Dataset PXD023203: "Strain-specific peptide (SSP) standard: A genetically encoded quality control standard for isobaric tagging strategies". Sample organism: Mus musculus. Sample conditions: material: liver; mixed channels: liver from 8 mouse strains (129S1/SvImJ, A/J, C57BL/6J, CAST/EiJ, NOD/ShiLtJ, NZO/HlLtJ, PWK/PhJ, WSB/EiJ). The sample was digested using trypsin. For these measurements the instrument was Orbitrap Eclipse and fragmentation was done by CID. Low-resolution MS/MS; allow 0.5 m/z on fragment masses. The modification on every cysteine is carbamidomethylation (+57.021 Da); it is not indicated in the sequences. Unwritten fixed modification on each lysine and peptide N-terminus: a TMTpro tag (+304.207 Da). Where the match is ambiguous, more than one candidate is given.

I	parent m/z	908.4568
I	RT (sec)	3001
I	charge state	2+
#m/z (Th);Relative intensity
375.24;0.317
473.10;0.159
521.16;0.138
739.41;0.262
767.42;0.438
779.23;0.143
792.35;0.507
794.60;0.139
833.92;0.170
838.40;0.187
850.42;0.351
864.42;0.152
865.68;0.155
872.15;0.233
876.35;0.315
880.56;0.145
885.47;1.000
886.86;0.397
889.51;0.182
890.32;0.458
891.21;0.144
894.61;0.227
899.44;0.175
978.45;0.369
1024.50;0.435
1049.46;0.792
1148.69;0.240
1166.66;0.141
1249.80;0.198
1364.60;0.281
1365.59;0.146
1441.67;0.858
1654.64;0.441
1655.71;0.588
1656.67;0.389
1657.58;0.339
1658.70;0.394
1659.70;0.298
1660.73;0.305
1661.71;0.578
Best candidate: FS(+27.99)TVAGESGSADTVR (more likely than not); FST(+27.99)VAGESGSADTVR (less likely)
Peak identities, taking the likeliest candidate:
y3 +TVR: 375.24
y8: 792.35
y10 +GE: 978.45
y11 +A: 1049.46
y12 +V: 1148.69
y14 +S(+27.99)T: 1364.60
b4: 767.42
b5 +A: 838.40
b7 +GE: 1024.50
b12: 1441.67
a4: 739.41
p-H2O²⁺: 899.44
y14 iso1: 1365.59